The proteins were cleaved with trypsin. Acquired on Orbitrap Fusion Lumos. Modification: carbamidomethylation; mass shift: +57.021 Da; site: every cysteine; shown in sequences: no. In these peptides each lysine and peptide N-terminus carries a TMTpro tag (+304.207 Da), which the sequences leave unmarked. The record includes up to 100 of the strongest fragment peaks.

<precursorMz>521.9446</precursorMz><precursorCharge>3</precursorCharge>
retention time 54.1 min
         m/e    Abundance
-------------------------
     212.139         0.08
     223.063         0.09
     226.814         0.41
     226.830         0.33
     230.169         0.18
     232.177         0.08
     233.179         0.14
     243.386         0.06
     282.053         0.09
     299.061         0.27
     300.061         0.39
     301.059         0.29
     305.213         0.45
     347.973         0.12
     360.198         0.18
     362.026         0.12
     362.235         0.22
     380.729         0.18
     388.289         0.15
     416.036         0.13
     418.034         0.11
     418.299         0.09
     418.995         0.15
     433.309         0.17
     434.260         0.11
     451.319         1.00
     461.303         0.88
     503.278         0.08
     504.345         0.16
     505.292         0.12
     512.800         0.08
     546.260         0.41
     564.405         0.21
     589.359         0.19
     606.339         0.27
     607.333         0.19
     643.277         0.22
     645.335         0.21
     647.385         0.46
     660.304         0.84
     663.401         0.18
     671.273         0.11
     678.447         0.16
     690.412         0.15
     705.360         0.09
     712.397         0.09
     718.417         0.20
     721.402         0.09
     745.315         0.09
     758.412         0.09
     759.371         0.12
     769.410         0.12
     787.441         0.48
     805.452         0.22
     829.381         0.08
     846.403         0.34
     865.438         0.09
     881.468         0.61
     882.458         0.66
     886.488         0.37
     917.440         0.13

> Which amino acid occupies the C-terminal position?
Arginine, written R.

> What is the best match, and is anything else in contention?
GVWASVNGEGQR, near certain

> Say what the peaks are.
305.213 (tag ion), 360.198 (y3), 362.235 (b1), 433.309 (a2), 461.303 (b2), 546.260 (y5), 643.277 (y6-NH3), 647.385 (b3), 660.304 (y6), 718.417 (b4), 759.371 (y7), 787.441 (b5-H2O), 805.452 (b5), 829.381 (y8-NH3), 846.403 (y8), 917.440 (y9)

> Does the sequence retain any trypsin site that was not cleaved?
Missed sites: 0.